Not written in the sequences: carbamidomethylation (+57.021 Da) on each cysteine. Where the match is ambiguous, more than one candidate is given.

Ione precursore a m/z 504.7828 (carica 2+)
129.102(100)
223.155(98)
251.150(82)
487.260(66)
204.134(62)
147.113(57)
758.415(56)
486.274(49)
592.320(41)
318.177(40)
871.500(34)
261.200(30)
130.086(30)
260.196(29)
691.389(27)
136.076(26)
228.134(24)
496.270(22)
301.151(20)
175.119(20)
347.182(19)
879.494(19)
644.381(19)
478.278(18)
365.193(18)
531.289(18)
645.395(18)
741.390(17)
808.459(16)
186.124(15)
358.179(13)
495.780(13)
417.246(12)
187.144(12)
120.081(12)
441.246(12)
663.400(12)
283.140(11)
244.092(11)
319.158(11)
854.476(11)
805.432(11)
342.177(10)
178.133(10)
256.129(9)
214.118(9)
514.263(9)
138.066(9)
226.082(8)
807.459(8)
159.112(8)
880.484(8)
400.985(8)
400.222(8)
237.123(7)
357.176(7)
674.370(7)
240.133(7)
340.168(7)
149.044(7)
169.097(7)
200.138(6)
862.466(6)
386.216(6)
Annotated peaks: y1-H2O 129.102 | y1-NH3 130.086 | y1 147.113 | y2-H2O 186.124 | internal LN-CO 200.138 | y2 204.134 | internal NV 214.118 | a2 223.155 | internal LN 228.134 | b2 251.150 | y3-NH3 301.151 | y3 318.177 | internal NLN 342.177 | b3-H2O 347.182 | b3 365.193 | y4-NH3 400.222 | y4 417.246 | internal NLNV 441.246 | b4 478.278 | precursor-H2O++ 495.780 | precursor-NH3++ 496.270 | y5-NH3 514.263 | y5 531.289 | b5 592.320 | b6 691.389 | y7-NH3 741.390 | y7 758.415 | b7 805.432 | y8-NH3 854.476 | y8 871.500
Sequence: HLNLNVNGK
ID confidence: 75%
Lower-ranked matches: HLNINVNGK (prob. 25%)
These differ only by I and L, which have the same mass.
Precursor neutral mass: 1007.551 Da

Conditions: Proteolysis: trypsin. Mass spectrometer: Q Exactive HF. Fragmentation method: HCD.